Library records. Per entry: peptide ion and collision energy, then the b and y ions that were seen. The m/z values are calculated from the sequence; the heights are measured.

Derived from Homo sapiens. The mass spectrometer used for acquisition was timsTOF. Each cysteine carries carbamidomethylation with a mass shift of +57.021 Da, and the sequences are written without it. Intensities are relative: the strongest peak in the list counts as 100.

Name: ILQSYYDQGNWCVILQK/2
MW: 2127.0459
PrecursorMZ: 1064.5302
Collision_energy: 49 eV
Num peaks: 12
275.171 86 y2
355.234 53 b3
388.255 100 y3
442.266 51 b4
501.340 53 y4
600.408 52 y5
605.329 45 b5
760.439 20 y6
883.420 25 b7
946.518 38 y7
1182.543 46 b10
1523.731 39 y12

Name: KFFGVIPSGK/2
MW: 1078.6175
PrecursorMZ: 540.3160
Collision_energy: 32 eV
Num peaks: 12
276.171 39 b2
291.166 20 y3
388.219 41 y4
423.239 33 b3
501.303 54 y5
579.329 16 b5
600.372 30 y6
657.393 48 y7
692.413 36 b6
804.461 100 y8
933.519 23 b9
951.530 15 y9

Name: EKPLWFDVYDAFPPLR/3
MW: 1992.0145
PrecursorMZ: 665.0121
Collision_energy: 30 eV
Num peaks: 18
385.256 62 y3
458.732 70 b7^2+
468.282 54 b4
482.309 98 y4
489.756 59 y8^2+
508.266 52 b8^2+
629.377 100 y5
654.361 42 b5
682.830 25 b11^2+
700.414 56 y6
801.429 43 b6
815.441 61 y7
916.456 78 b7
978.504 80 y8
1015.525 53 b8
1178.588 24 b9
1293.615 50 b10
1364.652 38 b11

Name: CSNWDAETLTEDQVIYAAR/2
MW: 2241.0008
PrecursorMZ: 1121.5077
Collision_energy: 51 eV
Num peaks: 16
248.070 100 b2
362.113 21 b3
480.257 64 y4
548.192 25 b4
692.409 23 y6
734.256 24 b6
820.468 50 y7
863.299 26 b7
935.495 17 y8
964.346 26 b8
1064.537 41 y9
1077.431 35 b9
1165.585 31 y10
1278.669 14 y11
1379.717 31 y12
1508.759 57 y13

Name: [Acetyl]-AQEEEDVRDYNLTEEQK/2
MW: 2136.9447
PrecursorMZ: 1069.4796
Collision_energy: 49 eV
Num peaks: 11
275.171 47 y2
404.214 31 y3
500.199 41 b4
533.257 33 y4
634.304 20 y5
747.388 34 y6
861.431 62 y7
1024.495 100 y8
1114.465 8 b9
1139.521 39 y9
1277.528 42 b10

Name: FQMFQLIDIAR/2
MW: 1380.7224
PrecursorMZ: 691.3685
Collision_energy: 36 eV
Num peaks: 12
276.134 59 b2
359.240 34 y3
407.175 96 b3
474.267 78 y4
554.243 86 b4
587.351 79 y5
682.302 24 b5
700.435 34 y6
828.494 66 y7
975.562 100 y8
1106.603 64 y9
1234.661 56 y10

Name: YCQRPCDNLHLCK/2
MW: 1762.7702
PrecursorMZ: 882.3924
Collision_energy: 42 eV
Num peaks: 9
307.143 26 y2
324.101 74 b2
608.261 47 b4
670.370 100 y5
784.413 37 y6
980.371 18 b7
1094.414 25 b8
1207.498 18 b9
1344.557 47 b10

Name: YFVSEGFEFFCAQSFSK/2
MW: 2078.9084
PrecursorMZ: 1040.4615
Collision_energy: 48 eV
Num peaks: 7
311.139 100 b2
381.213 41 y3
410.207 39 b3
468.245 28 y4
974.440 71 y8
1121.508 23 y9
1253.551 7 b10

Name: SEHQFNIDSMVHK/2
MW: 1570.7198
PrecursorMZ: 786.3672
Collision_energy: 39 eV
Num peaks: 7
482.199 57 b4
629.268 100 b5
716.340 81 y6
943.467 54 y8
971.422 63 b8
1090.535 35 y9
1288.563 58 b11

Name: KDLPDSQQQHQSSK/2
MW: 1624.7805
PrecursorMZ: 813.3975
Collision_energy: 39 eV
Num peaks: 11
321.177 48 y3
357.213 45 b3
569.293 35 b5
586.294 100 y5
656.325 44 b6
912.442 26 b8
1057.502 24 y9
1172.529 40 y10
1177.560 69 b10
1269.582 12 y11
1382.666 30 y12